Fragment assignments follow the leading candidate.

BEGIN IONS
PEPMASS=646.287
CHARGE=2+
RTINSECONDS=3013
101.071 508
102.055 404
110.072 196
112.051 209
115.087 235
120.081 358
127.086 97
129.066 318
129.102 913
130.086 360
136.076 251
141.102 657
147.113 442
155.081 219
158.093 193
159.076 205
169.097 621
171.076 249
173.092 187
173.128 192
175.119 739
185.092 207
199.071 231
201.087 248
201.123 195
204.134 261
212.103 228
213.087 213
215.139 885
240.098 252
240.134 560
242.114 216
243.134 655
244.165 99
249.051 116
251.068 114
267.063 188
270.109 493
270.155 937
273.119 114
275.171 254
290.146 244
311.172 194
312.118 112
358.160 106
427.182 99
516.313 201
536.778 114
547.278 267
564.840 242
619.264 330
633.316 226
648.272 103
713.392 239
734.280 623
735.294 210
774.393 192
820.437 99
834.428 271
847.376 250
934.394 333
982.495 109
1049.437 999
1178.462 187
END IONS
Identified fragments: y1 +R = 175.12 | y2 +D = 290.15 | y5 +EAE = 619.26 | y7 +LD = 847.38 | y8 +S = 934.39 | y9 +D = 1049.44 | y10 +E = 1178.46 | b2 +LE = 243.13 | b3 +D = 358.16 | y1-NH3 = 158.09 | y2-NH3 = 273.12 | b4-H2O = 427.18 | a2 = 215.14 | imm. E = 102.06
Match: LEDSLDEAEDR
Confidence: confident
Modifications: none
Molecular formula: C51H82N14O25
Calculated monoisotopic mass: 1290.5576 Da
Bond coverage: 7 of 10
Protein's organism: Chlorella vulgaris
Precursor neutral mass: 1290.559 Da
Order not shown by the fragments: L5-D6, E7-E9

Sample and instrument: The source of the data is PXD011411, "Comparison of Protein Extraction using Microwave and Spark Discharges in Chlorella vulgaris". In terms of species, the sample is from Chlorella vulgaris. Recorded for this sample: material: whole cells; treatment: spark discharge; extract: pellet; time: directly processed. Digestion protease: trypsin. MS instrument: Q Exactive | fragmentation: HCD.